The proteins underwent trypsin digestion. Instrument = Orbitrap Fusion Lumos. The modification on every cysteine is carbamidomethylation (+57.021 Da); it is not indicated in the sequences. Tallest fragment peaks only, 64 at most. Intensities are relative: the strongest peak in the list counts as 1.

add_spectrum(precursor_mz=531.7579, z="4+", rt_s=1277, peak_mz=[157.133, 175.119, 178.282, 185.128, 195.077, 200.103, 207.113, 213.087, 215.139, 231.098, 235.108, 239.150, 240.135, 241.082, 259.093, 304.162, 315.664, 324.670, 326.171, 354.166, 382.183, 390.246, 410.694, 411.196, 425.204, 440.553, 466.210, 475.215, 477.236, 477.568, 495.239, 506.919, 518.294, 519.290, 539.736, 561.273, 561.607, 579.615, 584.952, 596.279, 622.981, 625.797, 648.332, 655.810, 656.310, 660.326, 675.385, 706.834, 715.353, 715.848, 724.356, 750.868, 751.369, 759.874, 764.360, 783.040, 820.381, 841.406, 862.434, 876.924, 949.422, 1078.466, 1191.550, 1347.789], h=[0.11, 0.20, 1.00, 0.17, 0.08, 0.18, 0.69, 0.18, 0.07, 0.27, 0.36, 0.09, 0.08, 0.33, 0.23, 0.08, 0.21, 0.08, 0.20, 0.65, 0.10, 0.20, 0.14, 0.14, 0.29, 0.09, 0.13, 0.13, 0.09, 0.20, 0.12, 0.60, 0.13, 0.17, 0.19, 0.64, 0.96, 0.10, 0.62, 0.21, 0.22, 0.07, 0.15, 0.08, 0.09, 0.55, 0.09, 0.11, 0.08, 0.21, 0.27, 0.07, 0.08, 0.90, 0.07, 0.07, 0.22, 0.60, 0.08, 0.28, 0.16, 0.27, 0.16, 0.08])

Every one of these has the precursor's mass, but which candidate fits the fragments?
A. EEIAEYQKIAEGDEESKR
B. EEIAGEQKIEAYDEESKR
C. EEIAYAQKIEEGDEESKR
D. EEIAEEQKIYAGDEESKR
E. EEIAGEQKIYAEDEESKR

EEIAYAQKIEEGDEESKR (C). The b and y ions that match come to 15 for A, 11 for B, 24 for C, 13 for D and 11 for E.

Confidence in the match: 99%
Matched peaks: {"y14+++ iso1": 561.607, "y13++": 759.874, "int(AY-CO)": 207.113, "b3-H2O": 354.166, "y14+++": 561.273, "y15+++": 584.952, "y14++": 841.406, "y13+++": 506.919, "y11++": 660.326, "int(AY)": 235.108, "b2-H2O": 241.082, "b4-H2O": 425.204, "y15++": 876.924, "y9": 1078.466, "y12++": 724.356, "a2": 231.098, "b2": 259.093, "y7": 820.381, "y5-H2O++": 315.664, "y10++": 596.279, "y12-NH3++": 715.848, "y3": 390.246, "y1": 175.119, "y9++": 539.736, "int(AQ)": 200.103, "int(IA)": 185.128, "y4": 519.290, "y8": 949.422, "y10": 1191.550, "y5": 648.332, "y7++ iso1": 411.196, "y7++": 410.694, "y8++": 475.215, "y8-H2O++": 466.210, "int(IA-CO)": 157.133, "y6++": 382.183, "int(EIAY)": 477.236, "y11+++": 440.553, "y13-H2O++ iso1": 751.369, "y12-H2O++": 715.353, "y5++": 324.670, "y13-H2O++": 750.868}